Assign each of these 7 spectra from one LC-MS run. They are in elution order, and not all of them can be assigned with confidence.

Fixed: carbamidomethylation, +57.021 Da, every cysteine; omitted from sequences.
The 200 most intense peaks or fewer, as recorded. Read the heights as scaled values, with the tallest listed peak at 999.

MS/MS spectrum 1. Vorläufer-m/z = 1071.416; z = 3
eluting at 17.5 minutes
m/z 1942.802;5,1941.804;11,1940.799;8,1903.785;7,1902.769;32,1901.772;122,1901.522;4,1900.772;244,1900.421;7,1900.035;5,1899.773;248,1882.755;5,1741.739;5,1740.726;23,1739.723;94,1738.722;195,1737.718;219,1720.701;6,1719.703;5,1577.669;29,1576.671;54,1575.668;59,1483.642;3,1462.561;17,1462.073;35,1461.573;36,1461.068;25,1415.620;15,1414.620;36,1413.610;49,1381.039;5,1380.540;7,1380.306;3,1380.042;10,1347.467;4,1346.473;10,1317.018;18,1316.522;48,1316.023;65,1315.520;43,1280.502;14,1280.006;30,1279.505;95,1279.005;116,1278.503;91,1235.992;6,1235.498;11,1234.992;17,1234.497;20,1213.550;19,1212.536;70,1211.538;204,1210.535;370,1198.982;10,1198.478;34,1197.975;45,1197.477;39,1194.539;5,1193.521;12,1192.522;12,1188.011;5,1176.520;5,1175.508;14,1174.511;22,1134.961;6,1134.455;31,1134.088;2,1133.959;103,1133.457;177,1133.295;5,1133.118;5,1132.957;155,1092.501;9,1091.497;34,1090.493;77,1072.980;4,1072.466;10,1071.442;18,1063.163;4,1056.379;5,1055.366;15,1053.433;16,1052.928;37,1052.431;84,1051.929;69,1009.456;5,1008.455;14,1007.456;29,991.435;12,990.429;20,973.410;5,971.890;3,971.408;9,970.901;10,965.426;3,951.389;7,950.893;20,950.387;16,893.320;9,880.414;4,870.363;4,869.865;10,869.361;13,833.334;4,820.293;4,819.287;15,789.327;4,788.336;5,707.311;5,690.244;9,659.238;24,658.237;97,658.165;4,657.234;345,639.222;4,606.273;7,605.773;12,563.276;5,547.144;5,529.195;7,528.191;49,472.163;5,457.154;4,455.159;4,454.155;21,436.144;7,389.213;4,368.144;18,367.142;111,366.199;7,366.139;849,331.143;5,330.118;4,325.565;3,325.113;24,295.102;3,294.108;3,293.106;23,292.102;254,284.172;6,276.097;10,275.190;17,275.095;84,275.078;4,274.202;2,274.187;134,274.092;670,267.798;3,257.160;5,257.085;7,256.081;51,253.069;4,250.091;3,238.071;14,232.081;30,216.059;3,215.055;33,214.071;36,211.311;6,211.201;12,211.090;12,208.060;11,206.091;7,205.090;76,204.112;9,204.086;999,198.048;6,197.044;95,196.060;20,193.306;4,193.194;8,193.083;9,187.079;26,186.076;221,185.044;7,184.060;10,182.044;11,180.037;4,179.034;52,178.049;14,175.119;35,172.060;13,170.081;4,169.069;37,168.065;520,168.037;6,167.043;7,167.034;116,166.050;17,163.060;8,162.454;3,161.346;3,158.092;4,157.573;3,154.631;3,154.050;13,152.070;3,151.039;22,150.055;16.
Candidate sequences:
* GICN(+2204.77)SSDVR: 90%
Theoretical neutral mass: 3211.2226 Da
Share of listed intensity explained: 70%
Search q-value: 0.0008
Fragment matches: 168.065 ox HexNAc-2H2O; 169.069 ox HexNAc-2H2O M+1; 175.119 y1; 186.076 ox HexNAc-H2O; 187.079 ox HexNAc-H2O M+1; 204.086 ox HexNAc; 205.090 ox HexNAc M+1; 206.091 ox HexNAc M+2; 274.092 ox NeuAc-H2O; 274.187 y2; 292.102 ox NeuAc; 293.106 ox NeuAc M+1; 294.108 ox NeuAc M+2; 366.139 ox HexHexNAc; 367.142 ox HexHexNAc M+1; 368.144 ox HexHexNAc M+2; 528.191 ox Hex2HexNAc; 529.195 ox Hex2HexNAc M+1; 605.773 Y1(2+); 606.273 Y1(2+) M+1; 657.234 ox HexHexNAcNeuAc; 658.237 ox HexHexNAcNeuAc M+1; 659.238 ox HexHexNAcNeuAc M+2; 869.361 Y4(2+); 869.865 Y4(2+) M+1; 870.363 Y4(2+) M+2; 950.387 Y5(2+); 950.893 Y5(2+) M+1; 951.389 Y5(2+) M+2; 1007.456 Y0; 1008.455 Y0 M+1; 1009.456 Y0 M+2; 1210.535 Y1; 1211.538 Y1 M+1; 1212.536 Y1 M+2; 1213.550 Y1 M+3; 1413.610 Y2; 1414.620 Y2 M+1; 1415.620 Y2 M+2; 1575.668 Y3; 1576.671 Y3 M+1; 1577.669 Y3 M+2; 1737.718 Y4; 1738.722 Y4 M+1; 1739.723 Y4 M+2; 1740.726 Y4 M+3; 1899.773 Y5; 1900.772 Y5 M+1; 1901.772 Y5 M+2; 1902.769 Y5 M+3

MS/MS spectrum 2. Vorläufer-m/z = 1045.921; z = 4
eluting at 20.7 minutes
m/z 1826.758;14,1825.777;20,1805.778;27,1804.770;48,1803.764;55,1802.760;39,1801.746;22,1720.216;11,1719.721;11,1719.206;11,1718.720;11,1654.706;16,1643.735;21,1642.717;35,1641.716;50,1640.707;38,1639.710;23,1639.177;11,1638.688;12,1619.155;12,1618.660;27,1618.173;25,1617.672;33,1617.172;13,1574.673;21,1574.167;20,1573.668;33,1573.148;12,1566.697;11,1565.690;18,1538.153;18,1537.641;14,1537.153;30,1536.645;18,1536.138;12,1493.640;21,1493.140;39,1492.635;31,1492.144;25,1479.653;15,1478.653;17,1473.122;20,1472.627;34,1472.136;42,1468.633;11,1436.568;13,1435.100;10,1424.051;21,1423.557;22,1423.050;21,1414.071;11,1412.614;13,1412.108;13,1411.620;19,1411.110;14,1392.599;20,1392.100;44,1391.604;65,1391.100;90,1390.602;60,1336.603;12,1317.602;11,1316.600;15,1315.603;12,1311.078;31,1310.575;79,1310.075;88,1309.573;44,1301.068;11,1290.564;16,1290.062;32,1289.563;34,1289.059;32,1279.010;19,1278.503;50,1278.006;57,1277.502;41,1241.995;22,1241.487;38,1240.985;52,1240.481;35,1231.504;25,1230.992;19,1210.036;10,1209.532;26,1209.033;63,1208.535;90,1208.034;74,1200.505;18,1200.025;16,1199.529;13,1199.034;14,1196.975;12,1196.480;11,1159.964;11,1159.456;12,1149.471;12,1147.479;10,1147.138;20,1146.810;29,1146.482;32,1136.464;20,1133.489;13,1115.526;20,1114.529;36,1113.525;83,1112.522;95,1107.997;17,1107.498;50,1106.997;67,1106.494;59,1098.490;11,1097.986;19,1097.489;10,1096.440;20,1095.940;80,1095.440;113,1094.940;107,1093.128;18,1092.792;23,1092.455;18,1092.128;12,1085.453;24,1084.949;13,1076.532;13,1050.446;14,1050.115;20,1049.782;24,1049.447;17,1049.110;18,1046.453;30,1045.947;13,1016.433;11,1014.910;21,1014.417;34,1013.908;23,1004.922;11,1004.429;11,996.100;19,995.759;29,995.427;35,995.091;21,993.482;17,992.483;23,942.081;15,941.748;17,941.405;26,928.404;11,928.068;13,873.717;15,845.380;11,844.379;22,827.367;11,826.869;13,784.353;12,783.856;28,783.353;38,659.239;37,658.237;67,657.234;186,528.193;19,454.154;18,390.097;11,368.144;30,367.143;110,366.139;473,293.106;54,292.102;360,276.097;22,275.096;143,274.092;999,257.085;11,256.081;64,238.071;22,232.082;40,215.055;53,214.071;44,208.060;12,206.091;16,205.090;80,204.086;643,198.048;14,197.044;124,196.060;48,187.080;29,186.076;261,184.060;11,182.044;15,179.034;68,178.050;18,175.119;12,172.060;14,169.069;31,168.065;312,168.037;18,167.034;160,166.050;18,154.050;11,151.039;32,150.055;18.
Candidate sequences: no peptide assigned

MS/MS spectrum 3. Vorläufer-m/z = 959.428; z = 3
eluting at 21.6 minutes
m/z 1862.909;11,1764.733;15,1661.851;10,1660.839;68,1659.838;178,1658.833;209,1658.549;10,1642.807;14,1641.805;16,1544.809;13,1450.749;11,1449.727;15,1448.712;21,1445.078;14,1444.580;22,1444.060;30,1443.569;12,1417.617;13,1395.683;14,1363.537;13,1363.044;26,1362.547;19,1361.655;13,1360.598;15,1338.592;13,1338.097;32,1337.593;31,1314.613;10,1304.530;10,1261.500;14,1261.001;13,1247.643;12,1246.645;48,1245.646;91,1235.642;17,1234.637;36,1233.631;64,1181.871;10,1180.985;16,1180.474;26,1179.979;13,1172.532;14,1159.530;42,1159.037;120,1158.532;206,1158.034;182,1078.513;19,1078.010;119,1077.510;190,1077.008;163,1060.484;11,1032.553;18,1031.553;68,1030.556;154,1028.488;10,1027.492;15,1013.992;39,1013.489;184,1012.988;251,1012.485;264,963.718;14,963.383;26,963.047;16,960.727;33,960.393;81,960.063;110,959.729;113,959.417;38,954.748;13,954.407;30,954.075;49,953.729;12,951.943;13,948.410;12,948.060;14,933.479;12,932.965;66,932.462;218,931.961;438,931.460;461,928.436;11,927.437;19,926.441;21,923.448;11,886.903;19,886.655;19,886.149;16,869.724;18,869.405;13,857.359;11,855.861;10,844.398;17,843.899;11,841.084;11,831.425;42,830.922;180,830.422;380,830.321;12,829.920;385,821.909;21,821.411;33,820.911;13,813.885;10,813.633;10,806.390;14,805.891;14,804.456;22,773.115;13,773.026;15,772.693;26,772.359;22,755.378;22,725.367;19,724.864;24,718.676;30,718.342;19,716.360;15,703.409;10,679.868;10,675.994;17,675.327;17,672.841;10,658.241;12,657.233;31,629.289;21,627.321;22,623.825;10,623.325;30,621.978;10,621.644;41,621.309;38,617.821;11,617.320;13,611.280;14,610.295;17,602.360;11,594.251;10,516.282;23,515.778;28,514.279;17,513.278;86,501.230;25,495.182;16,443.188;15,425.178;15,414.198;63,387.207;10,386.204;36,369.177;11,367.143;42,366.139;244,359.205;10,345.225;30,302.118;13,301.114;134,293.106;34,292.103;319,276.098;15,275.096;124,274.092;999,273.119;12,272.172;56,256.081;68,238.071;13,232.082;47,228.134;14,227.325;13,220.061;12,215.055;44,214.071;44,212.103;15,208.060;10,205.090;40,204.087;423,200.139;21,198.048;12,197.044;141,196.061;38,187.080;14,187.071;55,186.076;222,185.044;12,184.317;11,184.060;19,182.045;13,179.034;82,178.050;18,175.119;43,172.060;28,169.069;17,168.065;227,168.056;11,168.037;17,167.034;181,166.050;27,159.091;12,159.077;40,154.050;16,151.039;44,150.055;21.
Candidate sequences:
* DANISQPETTKEGLR, glycosylated (about 1216 Da of glycan, composition uncertain), taking the precursor as the M+1 isotope peak: 90%
Fragment matches: 159.077 a2; 168.065 ox HexNAc-2H2O; 169.069 ox HexNAc-2H2O M+1; 175.119 y1; 186.076 ox HexNAc-H2O; 187.071 b2; 187.080 ox HexNAc-H2O M+1; 200.139 int(NI-28); 204.087 ox HexNAc; 205.090 ox HexNAc M+1; 228.134 int(NI); 301.114 b3; 302.118 b3 M+1; 345.225 y3; 366.139 ox HexHexNAc; 367.143 ox HexHexNAc M+1; 386.204 a4; 387.207 a4 M+1; 414.198 b4; 501.230 b5; 515.778 y9(2+); 516.282 y9(2+) M+1; 611.280 b6-18; 621.309 Y1(3+); 621.644 Y1(3+) M+1; 621.978 Y1(3+) M+2; 623.325 y11(2+); 623.825 y11(2+) M+1; 629.289 b6; 804.456 y7; 829.920 Y0(2+); 830.422 Y0(2+) M+1; 830.922 Y0(2+) M+2; 831.425 Y0(2+) M+3; 931.460 Y1(2+); 931.961 Y1(2+) M+1; 932.462 Y1(2+) M+2; 932.965 Y1(2+) M+3; 1030.556 y9; 1031.553 y9 M+1; 1032.553 y9 M+2; 1245.646 y11; 1246.645 y11 M+1; 1247.643 y11 M+2; 1658.833 Y0; 1659.838 Y0 M+1; 1660.839 Y0 M+2; 1661.851 Y0 M+3

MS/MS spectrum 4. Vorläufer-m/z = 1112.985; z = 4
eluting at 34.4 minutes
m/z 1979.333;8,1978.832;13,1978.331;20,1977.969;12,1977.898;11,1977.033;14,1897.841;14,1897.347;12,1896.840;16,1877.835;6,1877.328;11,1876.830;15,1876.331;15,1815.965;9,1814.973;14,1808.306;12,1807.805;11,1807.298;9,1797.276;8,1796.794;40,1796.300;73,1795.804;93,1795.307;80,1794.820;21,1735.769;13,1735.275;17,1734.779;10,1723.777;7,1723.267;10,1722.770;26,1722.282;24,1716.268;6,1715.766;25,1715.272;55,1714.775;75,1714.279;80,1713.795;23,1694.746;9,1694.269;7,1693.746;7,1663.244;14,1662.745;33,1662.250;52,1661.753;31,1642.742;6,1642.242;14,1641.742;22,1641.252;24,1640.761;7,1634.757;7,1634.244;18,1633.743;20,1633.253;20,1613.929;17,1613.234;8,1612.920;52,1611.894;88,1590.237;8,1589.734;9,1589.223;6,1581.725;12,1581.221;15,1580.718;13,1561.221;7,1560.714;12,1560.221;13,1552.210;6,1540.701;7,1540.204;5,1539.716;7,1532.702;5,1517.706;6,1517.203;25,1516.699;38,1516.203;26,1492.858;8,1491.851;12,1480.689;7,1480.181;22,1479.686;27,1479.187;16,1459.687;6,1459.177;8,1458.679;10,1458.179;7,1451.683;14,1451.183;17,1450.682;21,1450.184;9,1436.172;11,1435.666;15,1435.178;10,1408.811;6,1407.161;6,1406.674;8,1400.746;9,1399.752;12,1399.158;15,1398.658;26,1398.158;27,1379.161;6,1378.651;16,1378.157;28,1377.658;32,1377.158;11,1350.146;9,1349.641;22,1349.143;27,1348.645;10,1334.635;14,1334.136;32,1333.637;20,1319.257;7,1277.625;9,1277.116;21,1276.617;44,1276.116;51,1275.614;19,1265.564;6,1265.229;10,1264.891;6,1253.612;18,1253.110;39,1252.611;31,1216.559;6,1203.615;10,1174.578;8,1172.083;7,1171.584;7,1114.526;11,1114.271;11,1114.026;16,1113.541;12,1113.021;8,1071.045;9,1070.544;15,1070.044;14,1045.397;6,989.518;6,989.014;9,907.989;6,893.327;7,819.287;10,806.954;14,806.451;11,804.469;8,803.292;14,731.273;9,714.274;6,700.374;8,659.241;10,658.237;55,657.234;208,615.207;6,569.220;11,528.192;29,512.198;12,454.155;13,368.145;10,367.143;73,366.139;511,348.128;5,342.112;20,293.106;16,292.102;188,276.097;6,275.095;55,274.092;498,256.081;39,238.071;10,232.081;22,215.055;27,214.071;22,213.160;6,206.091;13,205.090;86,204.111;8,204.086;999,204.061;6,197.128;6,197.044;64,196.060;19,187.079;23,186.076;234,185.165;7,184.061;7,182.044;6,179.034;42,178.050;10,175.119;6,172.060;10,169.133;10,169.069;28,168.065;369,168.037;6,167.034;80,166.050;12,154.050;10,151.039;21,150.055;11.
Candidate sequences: no peptide assigned

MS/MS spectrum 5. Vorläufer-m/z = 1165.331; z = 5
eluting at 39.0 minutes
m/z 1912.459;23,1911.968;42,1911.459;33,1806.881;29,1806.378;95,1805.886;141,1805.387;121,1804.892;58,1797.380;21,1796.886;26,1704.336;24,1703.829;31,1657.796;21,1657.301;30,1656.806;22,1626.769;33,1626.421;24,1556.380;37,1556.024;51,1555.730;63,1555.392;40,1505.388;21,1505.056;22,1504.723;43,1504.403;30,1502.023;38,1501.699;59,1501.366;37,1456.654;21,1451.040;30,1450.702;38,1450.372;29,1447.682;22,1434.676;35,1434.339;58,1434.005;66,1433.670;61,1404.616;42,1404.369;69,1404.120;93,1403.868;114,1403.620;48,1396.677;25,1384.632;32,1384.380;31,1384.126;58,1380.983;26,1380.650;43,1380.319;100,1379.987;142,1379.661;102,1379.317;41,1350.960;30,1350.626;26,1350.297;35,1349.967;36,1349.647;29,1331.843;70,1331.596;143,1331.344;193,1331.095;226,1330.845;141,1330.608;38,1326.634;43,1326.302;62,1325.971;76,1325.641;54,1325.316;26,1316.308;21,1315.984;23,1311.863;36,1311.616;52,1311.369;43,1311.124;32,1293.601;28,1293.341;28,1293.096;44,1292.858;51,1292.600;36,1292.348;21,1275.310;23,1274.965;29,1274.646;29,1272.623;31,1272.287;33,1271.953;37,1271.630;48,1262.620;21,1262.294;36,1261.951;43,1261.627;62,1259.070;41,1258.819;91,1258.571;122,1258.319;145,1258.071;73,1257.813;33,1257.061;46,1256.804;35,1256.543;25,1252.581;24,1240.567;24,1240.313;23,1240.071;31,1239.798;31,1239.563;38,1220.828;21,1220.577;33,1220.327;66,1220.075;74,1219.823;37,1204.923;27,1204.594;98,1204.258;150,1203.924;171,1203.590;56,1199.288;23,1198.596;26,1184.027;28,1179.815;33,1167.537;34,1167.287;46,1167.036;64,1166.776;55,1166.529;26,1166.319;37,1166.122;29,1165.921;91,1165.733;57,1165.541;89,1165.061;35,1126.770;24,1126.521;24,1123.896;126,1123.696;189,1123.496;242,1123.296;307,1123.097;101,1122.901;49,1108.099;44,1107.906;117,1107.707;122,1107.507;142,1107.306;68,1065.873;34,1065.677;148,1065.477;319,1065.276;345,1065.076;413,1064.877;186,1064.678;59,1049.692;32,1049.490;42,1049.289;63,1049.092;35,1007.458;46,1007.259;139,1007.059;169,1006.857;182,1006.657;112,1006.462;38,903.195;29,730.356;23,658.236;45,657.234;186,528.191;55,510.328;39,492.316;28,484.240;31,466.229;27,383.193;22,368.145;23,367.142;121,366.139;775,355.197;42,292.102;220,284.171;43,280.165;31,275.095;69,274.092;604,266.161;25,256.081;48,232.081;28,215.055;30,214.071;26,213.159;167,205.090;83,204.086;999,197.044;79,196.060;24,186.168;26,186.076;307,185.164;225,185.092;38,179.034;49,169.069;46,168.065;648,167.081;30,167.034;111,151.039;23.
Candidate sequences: not identified

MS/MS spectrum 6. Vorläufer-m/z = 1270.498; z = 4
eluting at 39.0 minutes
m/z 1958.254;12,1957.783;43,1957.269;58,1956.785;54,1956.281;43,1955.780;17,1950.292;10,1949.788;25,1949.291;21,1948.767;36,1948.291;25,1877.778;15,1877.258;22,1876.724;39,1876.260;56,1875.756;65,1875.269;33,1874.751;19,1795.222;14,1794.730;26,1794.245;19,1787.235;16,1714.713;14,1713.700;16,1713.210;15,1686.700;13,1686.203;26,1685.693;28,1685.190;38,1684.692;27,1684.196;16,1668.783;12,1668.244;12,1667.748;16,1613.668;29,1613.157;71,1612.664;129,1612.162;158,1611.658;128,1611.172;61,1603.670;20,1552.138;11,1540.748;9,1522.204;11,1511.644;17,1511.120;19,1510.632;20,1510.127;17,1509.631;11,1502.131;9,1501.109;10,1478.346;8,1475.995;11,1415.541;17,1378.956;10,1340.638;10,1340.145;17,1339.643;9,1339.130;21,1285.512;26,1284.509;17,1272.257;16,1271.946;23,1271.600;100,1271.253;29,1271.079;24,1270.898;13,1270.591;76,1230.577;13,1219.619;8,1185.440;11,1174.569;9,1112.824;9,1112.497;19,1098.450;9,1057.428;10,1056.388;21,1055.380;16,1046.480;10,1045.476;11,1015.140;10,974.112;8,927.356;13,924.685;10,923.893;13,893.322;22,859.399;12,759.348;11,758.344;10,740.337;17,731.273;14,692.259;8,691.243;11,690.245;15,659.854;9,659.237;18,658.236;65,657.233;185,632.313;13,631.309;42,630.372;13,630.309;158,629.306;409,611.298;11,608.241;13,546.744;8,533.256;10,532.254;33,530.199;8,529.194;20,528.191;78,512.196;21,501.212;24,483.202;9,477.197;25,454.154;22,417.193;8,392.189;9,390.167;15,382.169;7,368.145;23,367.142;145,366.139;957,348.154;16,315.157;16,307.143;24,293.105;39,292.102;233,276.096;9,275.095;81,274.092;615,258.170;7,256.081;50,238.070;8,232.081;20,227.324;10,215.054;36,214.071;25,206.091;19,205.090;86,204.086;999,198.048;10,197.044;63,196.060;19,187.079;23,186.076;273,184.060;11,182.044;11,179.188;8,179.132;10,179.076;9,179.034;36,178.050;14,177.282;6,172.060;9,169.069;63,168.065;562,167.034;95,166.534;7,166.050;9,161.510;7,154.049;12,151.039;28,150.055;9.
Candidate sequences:
* SPYEMFGDEEVMCLNGN(+2059.73)WTEPPQCK isolated at M+1: 90%
Theoretical neutral mass: 5076.9689 Da
Share of listed intensity explained: 70%
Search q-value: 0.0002
Fragment matches: 168.065 ox HexNAc-2H2O; 169.069 ox HexNAc-2H2O M+1; 186.076 ox HexNAc-H2O; 187.079 ox HexNAc-H2O M+1; 204.086 ox HexNAc; 205.090 ox HexNAc M+1; 206.091 ox HexNAc M+2; 274.092 ox NeuAc-H2O; 275.095 ox NeuAc-H2O M+1; 276.096 ox NeuAc-H2O M+2; 292.102 ox NeuAc; 293.105 ox NeuAc M+1; 307.143 y2; 315.157 y5(2+); 348.154 b3; 366.139 ox HexHexNAc; 367.142 ox HexHexNAc M+1; 368.145 ox HexHexNAc M+2; 390.167 int(PYE); 417.193 y3-18; 477.197 b4; 483.202 int(PPQC); 512.196 ox HexHexNAcFuc; 528.191 ox Hex2HexNAc; 529.194 ox Hex2HexNAc M+1; 530.199 ox Hex2HexNAc M+2; 532.254 y4; 533.256 y4 M+1; 608.241 b5; 629.306 y5; 630.309 y5 M+1; 631.309 y5 M+2; 632.313 y5 M+3; 657.233 ox HexHexNAcNeuAc; 658.236 ox HexHexNAcNeuAc M+1; 659.237 ox HexHexNAcNeuAc M+2; 740.337 y6-18; 758.344 y6; 759.348 y6 M+1; 859.399 y7; 927.356 b8; 1045.476 y8; 1046.480 y8 M+1; 1056.388 b9; 1185.440 b10; 1284.509 b11; 1285.512 b11 M+1; 1415.541 b12; 1509.631 Y0(2+); 1510.127 Y0(2+) M+1; 1510.632 Y0(2+) M+2; 1611.172 Y1(2+); 1684.196 Y1+Fuc(2+); 1684.692 Y1+Fuc(2+) M+1; 1685.190 Y1+Fuc(2+) M+2; 1685.693 Y1+Fuc(2+) M+3; 1874.751 Y4(2+); 1955.780 b17-18; 1956.785 b17-18 M+1; 1957.783 b17-18 M+2

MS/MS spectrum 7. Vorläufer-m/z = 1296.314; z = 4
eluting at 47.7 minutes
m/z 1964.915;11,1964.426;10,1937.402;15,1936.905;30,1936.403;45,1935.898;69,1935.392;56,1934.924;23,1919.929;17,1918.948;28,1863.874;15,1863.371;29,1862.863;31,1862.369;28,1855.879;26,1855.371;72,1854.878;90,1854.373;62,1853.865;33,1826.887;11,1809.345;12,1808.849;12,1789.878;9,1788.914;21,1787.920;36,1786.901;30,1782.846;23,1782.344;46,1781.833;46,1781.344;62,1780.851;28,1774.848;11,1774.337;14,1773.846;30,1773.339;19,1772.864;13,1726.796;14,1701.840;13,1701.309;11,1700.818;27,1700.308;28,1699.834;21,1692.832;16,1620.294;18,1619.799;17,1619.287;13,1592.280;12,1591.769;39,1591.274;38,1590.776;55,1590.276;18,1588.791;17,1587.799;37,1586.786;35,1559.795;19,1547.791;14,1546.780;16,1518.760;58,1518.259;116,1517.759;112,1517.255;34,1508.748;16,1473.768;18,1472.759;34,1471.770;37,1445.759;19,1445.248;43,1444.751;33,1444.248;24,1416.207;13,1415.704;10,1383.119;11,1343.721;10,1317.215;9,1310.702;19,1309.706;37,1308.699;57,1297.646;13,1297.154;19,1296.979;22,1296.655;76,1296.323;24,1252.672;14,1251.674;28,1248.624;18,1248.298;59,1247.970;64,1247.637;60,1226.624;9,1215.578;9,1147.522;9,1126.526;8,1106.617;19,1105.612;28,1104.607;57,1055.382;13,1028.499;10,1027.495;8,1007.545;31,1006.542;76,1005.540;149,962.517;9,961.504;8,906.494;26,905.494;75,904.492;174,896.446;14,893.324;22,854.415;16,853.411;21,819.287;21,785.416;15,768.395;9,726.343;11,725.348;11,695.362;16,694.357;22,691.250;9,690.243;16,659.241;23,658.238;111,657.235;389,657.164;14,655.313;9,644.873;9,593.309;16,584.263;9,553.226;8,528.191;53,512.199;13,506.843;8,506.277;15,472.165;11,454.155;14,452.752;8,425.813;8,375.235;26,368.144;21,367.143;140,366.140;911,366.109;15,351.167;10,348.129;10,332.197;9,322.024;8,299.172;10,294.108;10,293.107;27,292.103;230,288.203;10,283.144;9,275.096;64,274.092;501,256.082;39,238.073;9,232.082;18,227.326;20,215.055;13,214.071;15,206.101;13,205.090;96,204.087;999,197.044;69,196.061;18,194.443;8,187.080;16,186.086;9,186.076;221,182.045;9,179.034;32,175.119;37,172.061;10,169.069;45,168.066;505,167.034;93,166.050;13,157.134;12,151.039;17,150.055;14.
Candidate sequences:
* AN(+2350.83)LSSQALQMSLDYGFVTPLTSMSIR isolated at M+1: 90%
Theoretical neutral mass: 5180.2345 Da
Share of listed intensity explained: 71%
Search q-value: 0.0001
Fragment matches: 168.066 ox HexNAc-2H2O; 169.069 ox HexNAc-2H2O M+1; 175.119 y1; 186.076 ox HexNAc-H2O; 187.080 ox HexNAc-H2O M+1; 204.087 ox HexNAc; 205.090 ox HexNAc M+1; 274.092 ox NeuAc-H2O; 275.096 ox NeuAc-H2O M+1; 292.103 ox NeuAc; 293.107 ox NeuAc M+1; 294.108 ox NeuAc M+2; 366.140 ox HexHexNAc; 367.143 ox HexHexNAc M+1; 368.144 ox HexHexNAc M+2; 375.235 y3; 506.277 y4; 512.199 ox HexHexNAcFuc; 528.191 ox Hex2HexNAc; 593.309 y5; 657.235 ox HexHexNAcNeuAc; 658.238 ox HexHexNAcNeuAc M+1; 659.241 ox HexHexNAcNeuAc M+2; 694.357 y6; 695.362 y6 M+1; 785.416 b8; 896.446 b9-17; 904.492 y8; 905.494 y8 M+1; 906.494 y8 M+2; 1005.540 y9; 1006.542 y9 M+1; 1007.545 y9 M+2; 1104.607 y10; 1105.612 y10 M+1; 1106.617 y10 M+2; 1251.674 y11; 1252.672 y11 M+1; 1308.699 y12; 1309.706 y12 M+1; 1310.702 y12 M+2; 1415.704 Y0(2+); 1416.207 Y0(2+) M+1; 1471.770 y13; 1517.255 Y1(2+); 1517.759 Y1(2+) M+1; 1518.259 Y1(2+) M+2; 1518.760 Y1(2+) M+3; 1586.786 y14; 1587.799 y14 M+1; 1588.791 y14 M+2; 1590.276 Y1+Fuc(2+); 1590.776 Y1+Fuc(2+) M+1; 1591.274 Y1+Fuc(2+) M+2; 1591.769 Y1+Fuc(2+) M+3; 1699.834 Y3(2+); 1726.796 b16; 1780.851 Y4(2+); 1781.344 Y4(2+) M+1; 1781.833 Y4(2+) M+2; 1782.344 Y4(2+) M+3; 1786.901 y16; 1808.849 b17-17

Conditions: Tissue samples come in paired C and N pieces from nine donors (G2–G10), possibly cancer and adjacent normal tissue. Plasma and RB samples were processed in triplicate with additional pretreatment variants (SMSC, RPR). The sample: material: plasma. The digest was prepared with trypsin. MS/MS fragmentation: HCD.